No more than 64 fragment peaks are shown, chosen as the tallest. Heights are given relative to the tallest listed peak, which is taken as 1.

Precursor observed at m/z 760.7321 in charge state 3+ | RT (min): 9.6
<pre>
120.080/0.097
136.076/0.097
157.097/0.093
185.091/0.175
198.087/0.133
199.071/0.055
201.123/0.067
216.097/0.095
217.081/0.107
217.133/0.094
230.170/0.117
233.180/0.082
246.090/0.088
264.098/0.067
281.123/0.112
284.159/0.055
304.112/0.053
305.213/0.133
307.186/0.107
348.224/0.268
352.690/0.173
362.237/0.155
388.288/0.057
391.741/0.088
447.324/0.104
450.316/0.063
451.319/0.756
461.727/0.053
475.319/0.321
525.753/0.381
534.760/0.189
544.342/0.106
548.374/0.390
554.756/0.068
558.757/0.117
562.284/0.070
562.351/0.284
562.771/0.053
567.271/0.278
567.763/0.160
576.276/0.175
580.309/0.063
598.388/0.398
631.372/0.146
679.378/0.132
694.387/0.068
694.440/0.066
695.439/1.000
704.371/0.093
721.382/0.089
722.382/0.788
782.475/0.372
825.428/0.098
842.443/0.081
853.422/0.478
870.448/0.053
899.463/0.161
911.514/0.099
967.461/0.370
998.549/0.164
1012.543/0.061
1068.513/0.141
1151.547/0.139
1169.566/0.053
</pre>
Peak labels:
695.439,y3
722.382,b4
451.319,y1
853.422,b5
598.388,y2
782.475,y4
967.461,b6
475.319,b2
562.351,b3
348.224,y3^2+
185.091,int(SP)
998.549,y6
362.237,b1
1068.513,b7
1151.547,b8-H2O
305.213,whole tag
198.087,int(NT-H2O)
217.081,int(SE)
544.342,b3-H2O
447.324,a2
911.514,y5
825.428,a5
120.080,immonium F
216.097,int(NT)
704.371,b4-H2O
157.097,int(SP-CO)
391.741,y4^2+
246.090,int(MN)
694.387,a4
201.123,int(IS)
199.071,int(SE-H2O)
1169.566,b8
304.112,int(SES)
Best match: (+304.21)-GISC(+57.02)MNTTLSESPFK(+304.21)
ID confidence: almost certain, 99%
Chemical formula: C86[13C]14H164N20[15N]4O31S2
Monoisotopic mass: 2279.1787 Da
Error: -1.8 ppm
Bonds covered: 14 of 14
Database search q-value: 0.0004
Organism: Homo sapiens
Observed mass: 2279.174 Da

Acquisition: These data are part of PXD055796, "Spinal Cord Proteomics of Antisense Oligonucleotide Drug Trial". organism=Homo sapiens. Recorded for this sample: run type: fraction series; material: spinal cord tissue; extract: high-pH reversed-phase peptide fraction; fraction: 05. Proteolysis was carried out with trypsin. Instrument: Orbitrap Astral (fragmentation by HCD).